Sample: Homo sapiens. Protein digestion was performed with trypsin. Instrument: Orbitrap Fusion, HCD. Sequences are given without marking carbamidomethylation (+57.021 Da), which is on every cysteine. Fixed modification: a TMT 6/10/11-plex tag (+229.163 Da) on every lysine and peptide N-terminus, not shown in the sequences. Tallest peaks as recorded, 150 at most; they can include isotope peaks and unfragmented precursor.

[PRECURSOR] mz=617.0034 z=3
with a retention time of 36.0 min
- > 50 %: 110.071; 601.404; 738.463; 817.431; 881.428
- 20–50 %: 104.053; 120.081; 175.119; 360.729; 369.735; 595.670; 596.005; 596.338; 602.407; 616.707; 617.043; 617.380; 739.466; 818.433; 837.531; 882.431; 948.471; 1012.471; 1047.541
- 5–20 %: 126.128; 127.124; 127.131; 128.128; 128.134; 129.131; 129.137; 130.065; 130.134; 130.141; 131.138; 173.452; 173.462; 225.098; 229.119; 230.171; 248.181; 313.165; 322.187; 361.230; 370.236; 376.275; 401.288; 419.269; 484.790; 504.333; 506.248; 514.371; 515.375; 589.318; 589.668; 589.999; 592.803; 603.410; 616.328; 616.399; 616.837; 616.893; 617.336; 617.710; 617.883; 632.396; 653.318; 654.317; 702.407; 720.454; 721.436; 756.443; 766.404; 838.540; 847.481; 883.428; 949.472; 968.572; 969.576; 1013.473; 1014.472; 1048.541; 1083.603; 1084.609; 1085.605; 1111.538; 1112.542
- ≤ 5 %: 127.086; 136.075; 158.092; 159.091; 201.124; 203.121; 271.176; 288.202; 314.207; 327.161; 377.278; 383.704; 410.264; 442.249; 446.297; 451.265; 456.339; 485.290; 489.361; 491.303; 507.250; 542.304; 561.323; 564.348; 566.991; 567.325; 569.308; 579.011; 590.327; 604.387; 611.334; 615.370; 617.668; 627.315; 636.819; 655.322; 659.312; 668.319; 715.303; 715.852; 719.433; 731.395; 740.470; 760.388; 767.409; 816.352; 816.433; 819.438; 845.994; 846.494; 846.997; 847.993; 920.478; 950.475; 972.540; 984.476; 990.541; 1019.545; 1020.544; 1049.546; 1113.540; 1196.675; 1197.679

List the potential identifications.
M[+15.9949]EFLDMVHSLLLR
How sure: 99%
Also possible: none found

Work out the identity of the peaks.
y6 = 738.46, y5 = 601.40, b5-CH4SO = 817.43, b5 = 881.43, imm(H) = 110.07, y6²⁺ = 369.74, b6-CH4SO = 948.47, y6 isotope = 739.47, precursor-CH4SO³⁺ = 595.67, precursor-CH4SO³⁺ isotope = 596.01, b6 = 1012.47, y5 isotope = 602.41, b5-CH4SO isotope = 818.43, b7-CH4SO = 1047.54, y7 = 837.53, b5 isotope = 882.43, y1 = 175.12, y6-H2O²⁺ = 360.73, imm(F) = 120.08, imm(M) = 104.05, precursor-CH4SO³⁺ 2nd isotope = 596.34, y4 = 514.37, b7 = 1111.54, b3 = 653.32, b6-CH4SO isotope = 949.47, y6²⁺ isotope = 370.24, b7-CH4SO isotope = 1048.54, b3-CH4SO = 589.32, b6 isotope = 1013.47, y9 = 1083.60, b2 = 506.25, tag ion = 230.17, reporter = 130.13, reporter = 128.13, reporter = 129.13, reporter = 128.13, b7 isotope = 1112.54, reporter = 126.13, y8 = 968.57, y3 = 401.29, y7 isotope = 838.54, reporter = 127.12, b4-CH4SO = 702.41, internal HS = 225.10, reporter = 131.14, y6-H2O = 720.45, reporter = 127.13, y9 isotope = 1084.61, reporter = 130.14, b3 isotope = 654.32, y6-H2O²⁺ isotope = 361.23, y6-NH3 = 721.44, internal LD = 229.12, reporter = 129.14, b4 = 766.40, b5 2nd isotope = 883.43, y8 isotope = 969.58, y4 isotope = 515.38, y9 2nd isotope = 1085.61, y7²⁺ = 419.27, y8²⁺ = 484.79, b6 2nd isotope = 1014.47, y2-NH3 = 271.18, b2-CH4SO = 442.25, b5-CH4SO 2nd isotope = 819.44, y6 2nd isotope = 740.47, b7-CH4SO 2nd isotope = 1049.55, y1-NH3 = 158.09, b2 isotope = 507.25, b6-CH4SO 2nd isotope = 950.48, internal SLL = 314.21, a6 = 984.48, internal HSLL = 451.27, y9²⁺ = 542.30, b10-H2O²⁺ = 715.85, y8²⁺ isotope = 485.29, b9²⁺ = 668.32, y10 isotope = 1197.68, y10 = 1196.68, y7-H2O²⁺ = 410.26, y2 = 288.20, b9-H2O²⁺ = 659.31, b3 2nd isotope = 655.32, internal SL = 201.12, b7 2nd isotope = 1113.54, b4 isotope = 767.41
Apparently also in the isolation window: LLFEDWTYDDFR/3 at m/z 616.97, with y2 = 322.19, b2 = 456.34, b3 = 603.41, y5 = 715.30, y6 = 816.35, b5 = 847.48